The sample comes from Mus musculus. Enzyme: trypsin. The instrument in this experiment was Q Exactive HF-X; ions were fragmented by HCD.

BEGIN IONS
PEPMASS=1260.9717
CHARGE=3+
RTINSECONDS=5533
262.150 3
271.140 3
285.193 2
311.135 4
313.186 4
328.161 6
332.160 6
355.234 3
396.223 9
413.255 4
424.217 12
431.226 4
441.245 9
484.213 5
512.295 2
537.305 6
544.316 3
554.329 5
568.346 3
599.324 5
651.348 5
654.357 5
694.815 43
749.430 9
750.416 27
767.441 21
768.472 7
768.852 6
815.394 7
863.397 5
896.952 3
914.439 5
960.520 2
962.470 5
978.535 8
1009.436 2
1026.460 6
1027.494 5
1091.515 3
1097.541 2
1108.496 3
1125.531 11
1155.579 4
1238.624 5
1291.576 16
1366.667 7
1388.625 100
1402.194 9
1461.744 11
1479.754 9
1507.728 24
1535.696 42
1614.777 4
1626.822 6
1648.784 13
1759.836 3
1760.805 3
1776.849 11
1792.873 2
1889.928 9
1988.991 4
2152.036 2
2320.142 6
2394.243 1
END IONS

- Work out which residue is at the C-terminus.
  R = arginine.

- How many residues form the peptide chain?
  Number of residues: 35.

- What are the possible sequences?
  * QAAGIINVPNPGSNQPAYVLQIFPPCEFSESHLSR: strong, 90%

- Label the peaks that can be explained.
  y2 = 262.15 | y4 = 512.30 | y5 = 599.32 | y7 = 815.39 | y8 = 962.47 | y9 = 1091.52 | y11 = 1291.58 | y12 = 1388.63 | y12^2 = 694.82 | y13 = 1535.70 | y14 = 1648.78 | y15 = 1776.85 | y16 = 1889.93 | y17 = 1988.99 | y18 = 2152.04 | y20 = 2320.14 | y27^2 = 1507.73 | b3 = 271.14 | b4 = 328.16 | b5 = 441.25 | b6 = 554.33 | b8 = 767.44 | b10 = 978.54 | b15 = 1461.74 | b4-17 = 311.14 | b5-17 = 424.22 | b6-17 = 537.31 | b7-17 = 651.35 | b8-18 = 749.43 | b8-17 = 750.42 | b10-18 = 960.52 | int. AAGI = 313.19 | int. PAY = 332.16 | int. LQI = 355.23 | int. PAYV = 431.23 | int. PGSNQ = 484.21 | int. PAYVL = 544.32

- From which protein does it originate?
  Msx2-interacting protein (Spen, Q62504), residues 3587 to 3621.

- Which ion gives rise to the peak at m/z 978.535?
  The peak at m/z 978.535 belongs to b10, i.e. the first 10 residues (QAAGIINVPN), charge 1+.

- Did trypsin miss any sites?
  Count: 0.

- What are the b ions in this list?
  b3, b4, b5, b6, b8, b10 and b15.